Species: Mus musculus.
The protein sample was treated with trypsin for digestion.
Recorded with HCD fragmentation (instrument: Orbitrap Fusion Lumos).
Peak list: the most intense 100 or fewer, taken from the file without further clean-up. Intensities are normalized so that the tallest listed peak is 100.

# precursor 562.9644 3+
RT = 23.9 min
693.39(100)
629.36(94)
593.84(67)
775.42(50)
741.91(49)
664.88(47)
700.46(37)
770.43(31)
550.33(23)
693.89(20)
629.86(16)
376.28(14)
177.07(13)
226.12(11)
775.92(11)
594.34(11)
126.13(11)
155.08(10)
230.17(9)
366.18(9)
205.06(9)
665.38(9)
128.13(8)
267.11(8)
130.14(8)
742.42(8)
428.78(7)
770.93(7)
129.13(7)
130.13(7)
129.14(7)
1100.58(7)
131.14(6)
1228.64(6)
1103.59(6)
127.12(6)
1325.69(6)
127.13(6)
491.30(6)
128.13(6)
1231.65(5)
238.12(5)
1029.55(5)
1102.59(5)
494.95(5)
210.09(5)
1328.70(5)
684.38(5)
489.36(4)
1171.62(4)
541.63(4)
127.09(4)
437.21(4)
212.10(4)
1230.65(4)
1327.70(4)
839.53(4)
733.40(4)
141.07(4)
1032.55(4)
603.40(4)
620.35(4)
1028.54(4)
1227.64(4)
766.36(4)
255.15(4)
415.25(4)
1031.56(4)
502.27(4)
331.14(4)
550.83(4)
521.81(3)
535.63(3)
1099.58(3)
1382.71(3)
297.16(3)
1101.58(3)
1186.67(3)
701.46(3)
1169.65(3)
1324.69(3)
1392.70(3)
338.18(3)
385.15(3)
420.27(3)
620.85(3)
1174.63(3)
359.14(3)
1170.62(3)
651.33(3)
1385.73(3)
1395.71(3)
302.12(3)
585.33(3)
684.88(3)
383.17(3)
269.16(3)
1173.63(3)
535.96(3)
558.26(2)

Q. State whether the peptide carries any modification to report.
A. Yes, oxidation on M1 and a TMT 6/10/11-plex tag on K15.

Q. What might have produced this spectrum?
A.
1) M[+15.9949]GPGAASGGERPNLK[+229.1629] (confident)

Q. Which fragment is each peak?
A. y12²⁺ = 693.39, y10²⁺ = 629.36, y9²⁺ = 593.84, y13²⁺ = 741.91, y11²⁺ = 664.88, y4 = 700.46, y14²⁺ = 770.43, y8²⁺ = 550.33, y12²⁺ iso1 = 693.89, y10²⁺ iso1 = 629.86, y1 = 376.28, a2 = 177.07, int. PGA = 226.12, y9²⁺ iso1 = 594.34, tag reporter = 126.13, int. GP = 155.08, cleaved tag = 230.17, b5-CH4SO = 366.18, b2 = 205.06, y11²⁺ iso1 = 665.38, tag reporter = 128.13, tag reporter = 130.14, y13²⁺ iso1 = 742.42, y5²⁺ = 428.78, y14²⁺ iso1 = 770.93, tag reporter = 129.13, tag reporter = 130.13, tag reporter = 129.14, tag reporter = 131.14, tag reporter = 127.12, tag reporter = 127.13, tag reporter = 128.13, b3-CH4SO = 238.12, y13³⁺ = 494.95, y12-H2O²⁺ = 684.38, y2 = 489.36, precursor-CH4SO³⁺ = 541.63, int. GP-CO = 127.09, b6-CH4SO = 437.21, int. PN = 212.10, y5-NH3 = 839.53, y13-NH3²⁺ = 733.40, b2-CH4SO = 141.07, y3 = 603.40, y10-H2O²⁺ = 620.35, a4 = 331.14, y8²⁺ iso1 = 550.83, y7²⁺ = 521.81, int. PGAA = 297.16, y9 = 1186.67, y4 iso1 = 701.46, y9-NH3 = 1169.65, y5-NH3²⁺ = 420.27, b4 = 359.14, b3 = 302.12, y9-NH3²⁺ = 585.33, y12-H2O²⁺ iso1 = 684.88